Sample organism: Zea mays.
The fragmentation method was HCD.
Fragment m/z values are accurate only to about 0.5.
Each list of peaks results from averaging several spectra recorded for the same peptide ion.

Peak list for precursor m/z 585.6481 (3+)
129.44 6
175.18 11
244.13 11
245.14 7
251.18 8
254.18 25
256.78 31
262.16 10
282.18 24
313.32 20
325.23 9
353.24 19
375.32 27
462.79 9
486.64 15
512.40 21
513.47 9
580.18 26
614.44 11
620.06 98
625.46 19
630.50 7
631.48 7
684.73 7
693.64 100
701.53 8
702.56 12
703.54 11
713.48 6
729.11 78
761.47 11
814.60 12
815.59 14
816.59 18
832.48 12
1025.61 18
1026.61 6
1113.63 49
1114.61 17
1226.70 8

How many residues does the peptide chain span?
It has 16 residues.

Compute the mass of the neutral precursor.
Neutral mass: 1753.922 Da; formula: (m/z − 1.00728) × 3.

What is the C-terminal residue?
Arginine [R].

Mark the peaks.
[(175.18, "y1 +R"), (262.16, "y2 +S"), (375.32, "y3 +I"), (512.40, "y4 +H"), (256.78, "y4 2+"), (625.46, "y5 +I"), (313.32, "y5 2+"), (1025.61, "y9"), (620.06, "y11 2+ +GR"), (693.64, "y12 2+ +F"), (462.79, "y12 3+"), (729.11, "y13 2+ +A"), (486.64, "y13 3+"), (244.13, "y2-H2O"), (282.18, "b3-NH3"), (353.24, "b4-NH3"), (713.48, "b7-NH3"), (1226.70, "b12-NH3"), (702.56, "a7"), (1026.61, "y9 13C")]

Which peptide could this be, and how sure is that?
QGIAFGRPTSDIHISR
Certainty: 0.99

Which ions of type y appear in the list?
y1, y2, y3, y4, y5, y9, y11, y12 and y13.

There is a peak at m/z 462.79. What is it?
The peak at m/z 462.79 belongs to y12 3+, i.e. the last 12 residues (FGRPTSDIHISR), charge 3+.

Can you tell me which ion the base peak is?
Assignment for m/z 693.64: y12 2+, i.e. the last 12 residues (FGRPTSDIHISR), charge 2+.